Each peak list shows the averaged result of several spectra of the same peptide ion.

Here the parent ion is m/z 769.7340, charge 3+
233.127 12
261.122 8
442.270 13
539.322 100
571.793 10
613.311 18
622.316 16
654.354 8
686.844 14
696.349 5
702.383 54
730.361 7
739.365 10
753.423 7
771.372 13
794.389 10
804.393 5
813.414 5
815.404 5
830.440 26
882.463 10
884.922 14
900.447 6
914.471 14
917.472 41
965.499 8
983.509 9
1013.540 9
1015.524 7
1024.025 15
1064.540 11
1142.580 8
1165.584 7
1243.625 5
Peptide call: M(+15.99)IPTKPMVVETFSQYPPLGR (confidence 90%) or MIPTKPM(+15.99)VVETFSQYPPLGR (confidence 10%)
Localization is not certain.
Mods: oxidation on M1
Matched intensity: 87%
Interpreted peaks for the leading candidate:
233.127 a2
261.122 b2
442.270 y4
539.322 y5
571.793 b10 2+
613.311 b11-H2O 2+
622.316 b11 2+
654.354 int. PTKPMV
686.844 b12-H2O 2+
702.383 y6
730.361 b13-H2O 2+
739.365 b13 2+
794.389 b14-H2O 2+
813.414 y7-NH3
815.404 b7
830.440 y7
884.922 b15 2+
900.447 y8-NH3
914.471 b8
917.472 y8
1013.540 b9
1024.025 y18 2+
1064.540 y9
1142.580 b10
1165.584 y10
1243.625 b11

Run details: Sample source (organism): Zea mays. The peptide ions were fragmented by CID.